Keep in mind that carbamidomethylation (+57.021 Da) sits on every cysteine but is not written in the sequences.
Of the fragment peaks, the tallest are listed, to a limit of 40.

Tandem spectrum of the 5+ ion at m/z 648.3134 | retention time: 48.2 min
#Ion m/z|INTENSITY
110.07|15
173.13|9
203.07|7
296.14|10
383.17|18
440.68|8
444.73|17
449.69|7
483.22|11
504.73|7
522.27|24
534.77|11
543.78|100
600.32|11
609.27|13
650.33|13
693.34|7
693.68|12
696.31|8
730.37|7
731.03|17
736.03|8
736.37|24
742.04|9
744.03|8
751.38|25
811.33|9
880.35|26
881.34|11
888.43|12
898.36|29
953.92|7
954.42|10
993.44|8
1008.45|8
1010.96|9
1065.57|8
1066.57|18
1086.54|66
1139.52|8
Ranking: {"[Acetyl]-GARSPESDSIQWFHNGNLIPTHTQPSYR": "60%"}
Observed mass: 3236.531 Da
Peak annotations:
ion	m/z
imm. H	110.07
internal-SD	203.07
y(7)^2	444.73
y(4)	522.27
y(9)-18^2	534.77
y(9)^2	543.78
y(10)^2	600.32
y(5)	650.33
y(6)	751.38
y(7)	888.43
y(9)	1086.54

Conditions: Organism(s): Homo sapiens. Fragmentation technique: HCD.